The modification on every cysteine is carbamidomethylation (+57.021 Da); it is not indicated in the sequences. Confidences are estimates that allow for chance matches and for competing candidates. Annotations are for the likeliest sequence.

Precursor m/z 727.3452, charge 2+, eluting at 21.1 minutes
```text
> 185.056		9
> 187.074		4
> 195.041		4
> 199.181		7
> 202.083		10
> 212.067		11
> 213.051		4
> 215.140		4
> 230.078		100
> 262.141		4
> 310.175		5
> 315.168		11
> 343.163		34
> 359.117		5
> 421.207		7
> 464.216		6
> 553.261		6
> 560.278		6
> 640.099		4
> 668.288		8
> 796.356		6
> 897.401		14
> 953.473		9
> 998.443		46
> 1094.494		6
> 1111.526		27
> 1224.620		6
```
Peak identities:
m/z 202.083: a2
m/z 212.067: b2-H2O
m/z 213.051: b2-NH3
m/z 215.140: internal IT
m/z 230.078: b2
m/z 310.175: y2
m/z 315.168: a3
m/z 343.163: b3
m/z 359.117: internal QDD
m/z 421.207: y3-NH3
m/z 553.261: y4
m/z 668.288: y5
m/z 796.356: y6
m/z 897.401: y7
m/z 998.443: y8
m/z 1094.494: y9-NH3
m/z 1111.526: y9
m/z 1224.620: y10
Proposed sequence: DNIITTQDDQYK (high)
Modified residues: none | Formula: C61H96N16O25 | Calculated mass: 1452.6733 Da | Precursor error: +1.8 ppm | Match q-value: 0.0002

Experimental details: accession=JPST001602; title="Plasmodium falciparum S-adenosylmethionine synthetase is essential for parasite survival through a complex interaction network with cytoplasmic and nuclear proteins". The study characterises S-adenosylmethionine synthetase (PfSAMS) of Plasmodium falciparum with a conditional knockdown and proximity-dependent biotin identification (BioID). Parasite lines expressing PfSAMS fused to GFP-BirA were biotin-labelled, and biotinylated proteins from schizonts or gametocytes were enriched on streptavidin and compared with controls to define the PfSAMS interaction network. Conditions of this sample: organism: Plasmodium falciparum; strain: NF54; extract: streptavidin pull-down of biotinylated proteins; method: nanoLC-MS/MS Orbitrap Exploris 480 DDA positive mode. Digest: trypsin. The peptide ions were fragmented by HCD.